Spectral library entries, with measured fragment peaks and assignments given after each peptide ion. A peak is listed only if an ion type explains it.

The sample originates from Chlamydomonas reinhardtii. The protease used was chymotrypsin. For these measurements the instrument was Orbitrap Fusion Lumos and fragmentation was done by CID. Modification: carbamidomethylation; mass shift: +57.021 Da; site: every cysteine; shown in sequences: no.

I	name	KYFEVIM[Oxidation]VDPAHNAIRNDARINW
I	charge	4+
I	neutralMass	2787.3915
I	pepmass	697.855
No.|peak_mz|RA|ion
1|464.236|7|b7++
2|493.923|6|y12+++
3|549.953|77|y14+++
4|588.295|7|y15+++
5|621.317|4|y16+++
6|659.363|11|y5+
7|667.344|13|b5+
8|670.329|11|y17+++
9|671.852|8|y11++
10|681.855|48|prec-CH4SO++++
11|682.105|51|prec-CH4SO++++ M+1
12|708.025|10|y18+++
13|710.684|9|b18+++
14|740.381|14|y12++
15|741.047|11|y19+++
16|775.900|7|y13++
17|780.428|18|b6+
18|784.061|10|y20+++
19|824.426|100|y14++
20|833.084|40|y21+++
21|881.940|27|y15++
22|887.438|92|y22+++
23|927.462|10|b7+
24|931.473|22|y16++
25|972.996|4|y17-CH4SO++
26|1004.989|16|y17++
27|1061.530|10|y18++
28|1141.559|25|b9+
//
Confidence: 99%